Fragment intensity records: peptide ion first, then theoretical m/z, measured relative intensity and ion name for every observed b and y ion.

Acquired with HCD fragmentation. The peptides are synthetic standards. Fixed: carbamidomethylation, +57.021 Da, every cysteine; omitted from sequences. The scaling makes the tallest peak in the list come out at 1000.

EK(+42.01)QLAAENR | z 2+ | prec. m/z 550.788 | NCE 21
560.279 1000 y5
489.242 870 y4
801.421 720 y7
673.363 510 y6
418.204 400 y3
300.155 270 b2
289.162 170 y2
428.214 140 b3
612.335 90 b5
401.214 80 y7²⁺
486.267 70 y8²⁺
683.372 60 b6
175.119 20 y1
812.415 20 b7

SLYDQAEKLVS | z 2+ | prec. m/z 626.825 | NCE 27
1048.531 1000 b9
935.447 530 b8
201.123 400 b2
468.227 340 b8²⁺
807.352 290 b7
205.118 220 y2
1052.526 220 y9
889.463 200 y8
524.769 160 b9²⁺
646.377 120 y6
106.050 100 y1
678.309 100 b6
364.187 90 b3
446.297 90 y4
774.436 90 y7
526.767 80 y9²⁺
575.340 80 y5
479.214 70 b4
1147.599 60 b10
574.303 30 b10²⁺
387.721 20 y7²⁺
318.202 10 y3

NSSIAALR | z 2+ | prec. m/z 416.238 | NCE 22
630.393 1000 y6
430.277 820 y4
543.361 510 y5
202.082 490 b2
359.240 170 y3
717.425 150 y7
289.114 60 b3
288.203 50 y2
175.119 40 y1
272.184 30 y5²⁺
402.198 20 b4
473.235 10 b5

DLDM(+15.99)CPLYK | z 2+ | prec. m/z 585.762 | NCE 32
942.406 1000 y7
520.313 880 y4
680.344 580 y5
310.176 560 y2
229.118 500 b2
147.113 450 y1
827.379 380 y6
344.145 290 b3
423.260 80 y3
471.707 70 y7²⁺
491.181 70 b4
414.193 60 y6²⁺
528.249 50 y8²⁺
651.211 30 b5

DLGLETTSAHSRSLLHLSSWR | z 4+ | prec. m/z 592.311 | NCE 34
919.985 1000 y16²⁺
286.140 937 b3
818.937 937 y14²⁺
869.461 937 y15²⁺
229.118 889 b2
984.506 889 y17²⁺
656.673 825 y17³⁺
648.346 714 y5
713.375 698 y19³⁺
613.659 683 y16³⁺
535.262 603 y4
739.902 524 y12²⁺
694.368 476 y18³⁺
393.206 428 y6²⁺
785.405 428 y6
671.373 381 y11²⁺
175.119 349 y1
775.421 333 y13²⁺
579.976 317 y15³⁺
546.294 206 y14³⁺
898.489 206 y7
493.604 159 y12³⁺
399.224 79 b4
448.230 79 y3
449.748 63 y7²⁺
627.857 63 y10²⁺
268.135 48 y4²⁺
730.362 48 b7